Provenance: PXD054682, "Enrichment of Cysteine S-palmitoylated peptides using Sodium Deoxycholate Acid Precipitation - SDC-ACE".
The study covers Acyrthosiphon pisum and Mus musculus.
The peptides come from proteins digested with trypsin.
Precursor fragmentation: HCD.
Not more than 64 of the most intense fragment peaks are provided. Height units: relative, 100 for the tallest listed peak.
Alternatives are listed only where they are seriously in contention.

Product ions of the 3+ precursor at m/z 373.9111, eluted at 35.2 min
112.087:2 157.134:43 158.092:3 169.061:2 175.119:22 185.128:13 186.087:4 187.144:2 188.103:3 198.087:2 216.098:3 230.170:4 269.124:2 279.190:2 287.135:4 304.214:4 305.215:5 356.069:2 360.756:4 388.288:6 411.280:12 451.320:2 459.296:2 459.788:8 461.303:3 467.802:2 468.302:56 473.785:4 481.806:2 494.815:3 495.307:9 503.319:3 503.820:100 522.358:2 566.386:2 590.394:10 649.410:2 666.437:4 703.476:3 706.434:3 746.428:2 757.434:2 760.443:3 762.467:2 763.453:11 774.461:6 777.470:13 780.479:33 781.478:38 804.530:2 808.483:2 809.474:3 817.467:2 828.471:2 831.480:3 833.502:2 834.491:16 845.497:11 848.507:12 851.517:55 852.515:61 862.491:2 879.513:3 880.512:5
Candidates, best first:
1. LANTLK(tmtpro)R (firm)
Elemental formula: C43[13C]7H91N13[15N]2O13
Precursor mass error: +1.6 ppm
Intensity explained: 49%
Bonds covered: 6 of 6
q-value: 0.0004
Interpreted peaks: 175.12 = y1+, 304.21 = y2++, 360.76 = y3++, 411.28 = y4++, 468.30 = y5++, 503.82 = y6++, 185.13 = b2+, 158.09 = y1-NH3+, 590.39 = y2-NH3+, 703.48 = y3-NH3+, 804.53 = y4-NH3+, 459.30 = y5-H2O++, 459.79 = y5-NH3++, 494.82 = y6-H2O++, 495.31 = y6-NH3++, 157.13 = a2+, 186.09 = int. AN, 188.10 = int. NT-CO, 198.09 = int. NT-H2O, 216.10 = int. NT, 269.12 = int. ANT-H2O, 287.14 = int. ANT, 112.09 = imm R-NH3, 305.22 = intact tag